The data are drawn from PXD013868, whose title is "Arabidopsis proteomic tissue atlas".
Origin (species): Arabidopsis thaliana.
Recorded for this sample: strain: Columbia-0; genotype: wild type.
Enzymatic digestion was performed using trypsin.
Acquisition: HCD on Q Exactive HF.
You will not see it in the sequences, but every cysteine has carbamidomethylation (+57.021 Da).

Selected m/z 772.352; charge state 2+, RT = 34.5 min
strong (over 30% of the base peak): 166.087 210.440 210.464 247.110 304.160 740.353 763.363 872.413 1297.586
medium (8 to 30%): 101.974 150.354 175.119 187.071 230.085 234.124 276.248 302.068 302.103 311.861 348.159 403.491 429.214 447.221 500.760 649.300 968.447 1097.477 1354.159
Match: VM[Oxidation]TVEDKYEEER
Confidence in the match: very strong
Calculated monoisotopic mass: 1542.6872 Da; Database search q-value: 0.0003; Neutral mass: 1542.689 Da
Interpreted peaks: 175.119: y1 | 304.160: y2 | 968.447: y7 | 1097.477: y8 | 1297.586: y10 | 649.300: y10++ | 247.110: b2 | 348.159: b3 | 447.221: b4 | 429.214: b4-H2O | 740.353: precursor-CH4SO++